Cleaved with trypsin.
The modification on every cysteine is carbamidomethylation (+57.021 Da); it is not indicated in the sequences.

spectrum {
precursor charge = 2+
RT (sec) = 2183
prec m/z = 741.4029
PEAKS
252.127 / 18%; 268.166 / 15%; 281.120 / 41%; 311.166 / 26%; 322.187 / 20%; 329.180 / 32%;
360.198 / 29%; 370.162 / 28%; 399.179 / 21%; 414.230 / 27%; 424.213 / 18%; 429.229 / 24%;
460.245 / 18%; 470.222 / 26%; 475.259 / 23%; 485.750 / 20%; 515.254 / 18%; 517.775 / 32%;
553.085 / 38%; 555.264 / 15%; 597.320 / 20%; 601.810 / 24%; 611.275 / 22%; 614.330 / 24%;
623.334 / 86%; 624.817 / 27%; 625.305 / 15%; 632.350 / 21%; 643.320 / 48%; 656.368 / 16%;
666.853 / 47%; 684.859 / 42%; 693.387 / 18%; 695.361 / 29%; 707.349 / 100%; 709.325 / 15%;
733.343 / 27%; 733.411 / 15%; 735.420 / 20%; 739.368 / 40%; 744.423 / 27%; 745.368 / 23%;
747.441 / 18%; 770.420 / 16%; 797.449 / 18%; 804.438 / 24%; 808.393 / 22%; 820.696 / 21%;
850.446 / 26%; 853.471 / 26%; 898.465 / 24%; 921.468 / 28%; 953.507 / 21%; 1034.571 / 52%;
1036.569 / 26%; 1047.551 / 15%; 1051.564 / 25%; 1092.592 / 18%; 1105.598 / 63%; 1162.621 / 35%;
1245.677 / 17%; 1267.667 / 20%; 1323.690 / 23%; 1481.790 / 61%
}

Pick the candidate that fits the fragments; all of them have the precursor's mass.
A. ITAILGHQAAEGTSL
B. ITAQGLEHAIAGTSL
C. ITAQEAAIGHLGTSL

ITAQGLEHAIAGTSL, candidate B.

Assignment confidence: 99%
Explained peaks:
632.350: y7
898.465: y9
1267.667: y13
684.859: y14++
414.230: b4
850.446: b8
921.468: b9
1034.571: b10
517.775: b10++
1105.598: b11
1162.621: b12
268.166: b3-H2O
695.361: b7-H2O
1245.677: b13-H2O
623.334: b13-H2O++
666.853: b14-H2O++
1481.790: p
322.187: HAI internal